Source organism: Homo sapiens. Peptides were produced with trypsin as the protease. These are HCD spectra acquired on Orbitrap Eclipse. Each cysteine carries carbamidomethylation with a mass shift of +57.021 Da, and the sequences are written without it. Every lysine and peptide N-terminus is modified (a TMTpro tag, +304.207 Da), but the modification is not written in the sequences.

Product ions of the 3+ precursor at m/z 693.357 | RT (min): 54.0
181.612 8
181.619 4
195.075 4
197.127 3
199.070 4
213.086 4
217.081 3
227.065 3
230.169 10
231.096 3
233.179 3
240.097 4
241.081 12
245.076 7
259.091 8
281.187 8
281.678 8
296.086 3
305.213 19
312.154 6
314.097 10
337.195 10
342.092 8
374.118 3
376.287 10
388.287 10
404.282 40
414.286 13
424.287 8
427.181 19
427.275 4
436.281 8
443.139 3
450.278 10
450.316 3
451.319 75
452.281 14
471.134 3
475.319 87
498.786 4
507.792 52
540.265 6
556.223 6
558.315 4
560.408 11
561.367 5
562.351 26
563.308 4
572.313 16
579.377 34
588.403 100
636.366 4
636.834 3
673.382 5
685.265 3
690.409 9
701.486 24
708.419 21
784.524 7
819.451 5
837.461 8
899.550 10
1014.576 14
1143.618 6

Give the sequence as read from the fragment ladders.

From precursor m/z 693.357 and charge 3+, the neutral mass comes to 2077.049 Da.

y ions, from the C-terminus, starting at water plus a proton (19.018):
y1 451.319: +432.301 = K(+304.21)
y2 579.377: +128.058 = Q
y3 708.419: +129.042 = E
y4 837.461: +129.042 = E
Subtract the last y ion from the whole peptide (MH+): 1240.60 = unidentified residues

b-ion series, N-terminus onward, starting at 1.007 (a proton):
b1 404.282: +403.275 = V with the terminal +304.21
b2 475.319: +71.037 = A
b3 588.403: +113.084 = L/I
b4 701.486: +113.083 = L/I

Joining the ladders at b 701.486 and y 837.461: 540.12 = unidentified residues

So far the sequence reads VALL[gap 540.12]EEQK, with masses in place of the unread parts. Any L could be I.

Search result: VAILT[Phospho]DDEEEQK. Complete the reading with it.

T[Phospho]DDE weighs 540.110, for the gap of 540.12.
The peptide's calculated mass is 2077.048 Da.

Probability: 0.99
Identified fragments:
| m/z | ion |
|---|---|
| 588.403 | b3+ |
| 475.319 | b2+ |
| 451.319 | y1+ |
| 404.282 | b1+ |
| 579.377 | y2+ |
| 562.351 | y2-NH3+ |
| 701.486 | b4+ |
| 708.419 | y3+ |
| 305.213 | cleaved tag |
| 1014.576 | b7-H3PO4+ |
| 241.081 | EE-H2O internal |
| 560.408 | a3+ |
| 376.287 | a1+ |
| 899.550 | b6-H3PO4+ |
| 690.409 | y3-H2O+ |
| 281.678 | y2-NH3++ |
| 259.091 | EE internal |
| 837.461 | y4+ |
| 245.076 | DE internal |
| 784.524 | b5-H3PO4+ |
| 1143.618 | b8-H3PO4+ |
| 561.367 | y2-H2O+ |
| 819.451 | y4-H2O+ |
| 231.096 | EE-CO internal |
| 227.065 | DE-H2O internal |
| 374.118 | DEE internal |
| 217.081 | DE-CO internal |